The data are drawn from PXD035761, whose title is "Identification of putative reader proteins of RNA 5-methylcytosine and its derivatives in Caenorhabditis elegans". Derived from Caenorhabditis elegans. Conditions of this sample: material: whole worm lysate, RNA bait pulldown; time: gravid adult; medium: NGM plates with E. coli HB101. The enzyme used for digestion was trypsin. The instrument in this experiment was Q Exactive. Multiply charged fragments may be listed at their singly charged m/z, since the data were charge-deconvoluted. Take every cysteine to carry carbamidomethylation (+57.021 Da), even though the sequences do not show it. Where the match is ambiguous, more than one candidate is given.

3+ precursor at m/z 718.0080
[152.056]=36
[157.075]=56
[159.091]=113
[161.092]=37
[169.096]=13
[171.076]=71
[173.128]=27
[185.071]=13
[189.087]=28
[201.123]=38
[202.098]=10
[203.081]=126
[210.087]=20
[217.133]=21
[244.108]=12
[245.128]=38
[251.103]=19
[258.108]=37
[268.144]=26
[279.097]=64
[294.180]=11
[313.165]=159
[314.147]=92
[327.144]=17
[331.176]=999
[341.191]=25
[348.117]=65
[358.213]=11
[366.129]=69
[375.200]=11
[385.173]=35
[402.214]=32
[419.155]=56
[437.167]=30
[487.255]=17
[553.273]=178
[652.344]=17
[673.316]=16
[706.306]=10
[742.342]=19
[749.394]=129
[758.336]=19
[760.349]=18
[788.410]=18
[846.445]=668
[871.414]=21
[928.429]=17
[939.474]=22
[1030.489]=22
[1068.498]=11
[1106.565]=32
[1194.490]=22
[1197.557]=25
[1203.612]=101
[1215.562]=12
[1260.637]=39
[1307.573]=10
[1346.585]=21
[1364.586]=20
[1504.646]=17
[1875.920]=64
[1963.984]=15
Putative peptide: TSSTSMGHYSGRDSHISGKR via the M+1 peak
Est. probability: 0.10
Other possibilities: (fo)-SRTVSNSSTSNIPQASASDSK (confidence 0.10); SRTVS(fo)NSSTSNIPQASASDSK (confidence 0.10); S(fo)RTVSNSSTSNIPQASASDSK (confidence 0.10)
Observed mass: 2151.002 Da (M+1 peak)
Ions assigned under the best match: 1875.92 [y_17+]; 189.09 [b_2+]; 171.08 [b_2-H2O+]; 258.11 [b_3-H2O+]; 161.09 [a_2+]